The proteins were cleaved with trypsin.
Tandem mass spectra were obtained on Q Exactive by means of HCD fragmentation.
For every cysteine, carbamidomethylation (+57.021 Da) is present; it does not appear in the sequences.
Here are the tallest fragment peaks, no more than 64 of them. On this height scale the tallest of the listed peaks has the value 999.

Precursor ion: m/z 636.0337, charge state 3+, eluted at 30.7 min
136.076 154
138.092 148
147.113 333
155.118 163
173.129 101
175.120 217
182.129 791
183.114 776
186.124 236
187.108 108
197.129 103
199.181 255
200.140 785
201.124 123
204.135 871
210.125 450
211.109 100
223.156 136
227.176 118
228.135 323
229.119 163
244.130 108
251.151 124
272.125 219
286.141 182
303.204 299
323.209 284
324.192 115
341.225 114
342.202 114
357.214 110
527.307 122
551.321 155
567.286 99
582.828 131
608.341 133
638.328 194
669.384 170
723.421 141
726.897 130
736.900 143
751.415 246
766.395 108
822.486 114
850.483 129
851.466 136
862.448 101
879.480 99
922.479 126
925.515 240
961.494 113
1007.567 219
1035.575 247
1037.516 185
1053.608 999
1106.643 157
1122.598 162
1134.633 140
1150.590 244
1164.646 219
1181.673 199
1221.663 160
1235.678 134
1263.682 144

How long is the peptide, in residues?
Residue count: 18.

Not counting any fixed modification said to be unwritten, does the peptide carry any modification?
None to report.

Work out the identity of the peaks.
y1	147.113
y2-H2O	186.124
y2-NH3	187.108
internal-LL-CO	199.181
a2	200.140
internal-LD-CO	201.124
y2	204.135
b2-H2O	210.125
b2-NH3	211.109
internal-LL	227.176
b2	228.135
internal-LD	229.119
internal-DGV	272.125
internal-LDG	286.141
y3	303.204
b3-H2O	323.209
b3-NH3	324.192
internal-LLD	342.202
y7++	357.214
y10++	527.307
b5-H2O	551.321
internal-PSRPE	567.286
y11-NH3++	582.828
b6-H2O	608.341
internal-PSRPEA	638.328
y13++	669.384
y14++	726.897
b14-H2O++	736.900
y10	1053.608
y11-NH3	1164.646
y11	1181.673

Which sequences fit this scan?
QVLLDGVQPSRPEALVGK
Conf.: very high
Alternative assignments: nothing close

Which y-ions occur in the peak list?
y1, y2, y3, y7, y10, y11, y13 and y14.

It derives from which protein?
Complement C3 (C3, P12387, Cavia porcellus), residues 304 to 321.

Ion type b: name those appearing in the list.
b2.